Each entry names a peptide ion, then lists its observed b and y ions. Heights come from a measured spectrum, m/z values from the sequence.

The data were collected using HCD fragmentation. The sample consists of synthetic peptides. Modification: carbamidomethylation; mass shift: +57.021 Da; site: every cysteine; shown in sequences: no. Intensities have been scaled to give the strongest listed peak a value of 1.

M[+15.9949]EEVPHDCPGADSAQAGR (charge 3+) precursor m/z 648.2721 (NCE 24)
[232.140,0.03] (y2),
[277.085,0.28] (b2),
[303.178,0.09] (y3),
[352.670,0.01] (y7++),
[406.128,0.22] (b3),
[427.671,0.04] (b7++),
[431.236,0.17] (y4),
[465.225,0.38] (y10++),
[502.273,0.17] (y5),
[505.196,0.16] (b4),
[507.686,0.22] (b8++),
[545.241,0.09] (y11++),
[556.213,0.01] (b9++),
[584.724,0.16] (b10++),
[589.305,0.30] (y6),
[602.754,0.01] (y12++),
[620.242,0.14] (b11++),
[671.284,0.10] (y13++),
[677.756,0.14] (b12++),
[704.332,0.45] (y7),
[719.810,1.00] (y14++),
[721.272,0.04] (b13++),
[739.308,0.03] (b6),
[769.344,0.33] (y15++),
[775.369,0.14] (y8),
[820.819,0.01] (b15++),
[832.391,0.13] (y9),
[833.866,0.58] (y16++),
[854.335,0.03] (b7),
[898.387,0.19] (y17++),
[929.444,0.30] (y10),
[1014.366,0.12] (b8),
[1089.474,0.06] (y11),
[1168.440,0.03] (b10),
[1204.501,0.03] (y12),
[1239.477,0.01] (b11)

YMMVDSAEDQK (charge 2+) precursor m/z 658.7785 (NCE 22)
[147.113,0.06] (y1),
[275.171,0.06] (y2),
[295.111,0.67] (b2),
[390.198,0.05] (y3),
[426.152,0.31] (b3),
[511.727,0.16] (y9++),
[519.241,0.04] (y4),
[525.220,0.13] (b4),
[577.247,0.10] (y10++),
[590.278,0.06] (y5),
[640.247,0.10] (b5),
[677.310,0.14] (y6),
[792.337,0.60] (y7),
[891.405,0.51] (y8),
[1022.446,1.00] (y9),
[1042.386,0.05] (b9),
[1153.486,0.07] (y10)

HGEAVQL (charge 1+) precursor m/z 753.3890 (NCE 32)
[195.088,0.31] (b2),
[260.160,0.14] (y2),
[324.130,0.47] (b3),
[395.167,0.87] (b4),
[494.236,1.00] (b5),
[622.294,0.42] (b6)

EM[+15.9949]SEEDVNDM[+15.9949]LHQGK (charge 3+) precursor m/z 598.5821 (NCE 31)
[147.113,0.11] (y1),
[204.134,0.64] (y2),
[235.130,0.04] (y4++),
[277.085,0.38] (b2),
[291.672,0.04] (y5++),
[332.193,0.64] (y3),
[364.117,0.09] (b3),
[365.189,0.11] (y6++),
[422.703,0.20] (y7++),
[469.252,0.75] (y4),
[479.724,0.55] (y8++),
[493.160,0.05] (b4),
[529.258,0.48] (y9++),
[582.336,0.34] (y5),
[586.772,0.70] (y10++),
[622.202,0.05] (b5),
[651.293,0.86] (y11++),
[715.814,0.29] (y12++),
[729.371,0.29] (y6),
[737.229,0.11] (b6),
[759.330,1.00] (y13++),
[832.848,0.04] (y14++),
[836.298,0.02] (b7),
[844.398,0.39] (y7),
[958.441,0.70] (y8),
[1057.510,0.12] (y9),
[1172.536,0.12] (y10),
[1301.579,0.07] (y11)

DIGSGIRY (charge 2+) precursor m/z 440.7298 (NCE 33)
[182.081,0.03] (y1),
[229.118,0.08] (b2),
[286.140,0.02] (b3),
[338.182,0.02] (y2),
[451.266,0.02] (y3),
[508.288,0.08] (y4),
[595.320,0.09] (y5),
[652.341,1.00] (y6)

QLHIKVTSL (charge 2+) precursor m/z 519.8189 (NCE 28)
[110.071,0.08] (H immonium),
[132.102,0.19] (y1),
[219.134,0.66] (y2),
[242.150,0.17] (b2),
[320.182,0.21] (y3),
[379.209,0.23] (b3),
[399.248,1.00] (y7++),
[410.756,0.06] (b7++),
[419.250,0.04] (y4),
[454.272,0.26] (b8++),
[455.790,0.15] (y8++),
[492.293,0.08] (b4),
[547.345,0.47] (y5),
[620.388,0.05] (b5),
[660.429,0.46] (y6),
[719.456,0.13] (b6),
[797.488,0.89] (y7),
[820.504,0.13] (b7),
[907.536,0.04] (b8),
[910.572,0.03] (y8)

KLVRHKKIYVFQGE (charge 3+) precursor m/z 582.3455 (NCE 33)
[148.060,0.78] (y1),
[205.082,0.99] (y2),
[242.186,0.03] (b2),
[317.711,0.02] (b5++),
[333.140,0.09] (y3),
[341.255,0.02] (b3),
[381.758,0.04] (b6++),
[445.806,0.07] (b7++),
[480.209,0.04] (y4),
[497.356,0.06] (b4),
[502.348,0.09] (b8++),
[583.880,0.28] (b9++),
[633.414,0.85] (b10++),
[634.415,0.19] (b5),
[706.948,1.00] (b11++),
[752.425,0.03] (y12++),
[770.977,0.75] (b12++),
[799.488,0.25] (b13++),
[808.967,0.07] (y13++),
[890.605,0.04] (b7),
[1003.689,0.02] (b8),
[1166.752,0.02] (b9),
[1265.820,0.01] (b10)

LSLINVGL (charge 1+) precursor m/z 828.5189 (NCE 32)
[189.123,0.09] (y2),
[201.123,0.60] (b2),
[288.192,0.20] (y3),
[314.207,1.00] (b3),
[402.235,0.17] (y4),
[427.292,0.31] (b4),
[541.334,0.37] (b5),
[640.403,0.66] (b6)

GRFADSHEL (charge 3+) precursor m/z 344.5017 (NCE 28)
[132.102,0.06] (y1),
[214.130,1.00] (b2),
[361.198,1.00] (b3),
[398.203,0.23] (y3),
[432.235,0.34] (b4),
[485.235,0.30] (y4),
[547.262,0.09] (b5),
[600.262,0.36] (y5),
[634.294,0.12] (b6),
[671.299,0.04] (y6)

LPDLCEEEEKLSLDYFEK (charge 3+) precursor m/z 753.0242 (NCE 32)
[147.113,0.36] (y1),
[211.144,0.19] (b2),
[276.155,0.34] (y2),
[326.171,0.58] (b3),
[423.224,0.33] (y3),
[439.255,0.08] (b4),
[451.219,0.03] (y7++),
[571.808,0.12] (y9++),
[586.287,0.56] (y4),
[599.286,0.06] (b5),
[622.279,0.19] (b10++),
[636.330,0.09] (y10++),
[678.821,0.03] (b11++),
[700.851,0.03] (y11++),
[701.314,0.30] (y5),
[722.337,0.06] (b12++),
[728.328,0.08] (b6),
[765.372,0.12] (y12++),
[814.398,0.25] (y6),
[829.893,0.14] (y13++),
[836.393,0.05] (b14++),
[857.371,0.09] (b7),
[901.430,1.00] (y7),
[909.909,0.48] (y14++),
[917.924,0.02] (b15++),
[966.451,0.44] (y15++),
[986.414,0.09] (b8),
[1014.514,0.64] (y8),
[1023.964,0.69] (y16++),
[1072.491,0.52] (y17++),
[1115.456,0.11] (b9),
[1142.609,0.16] (y9),
[1243.551,0.06] (b10),
[1271.652,0.08] (y10),
[1400.694,0.06] (y11),
[1529.737,0.05] (y12),
[1658.780,0.05] (y13),
[1818.810,0.02] (y14)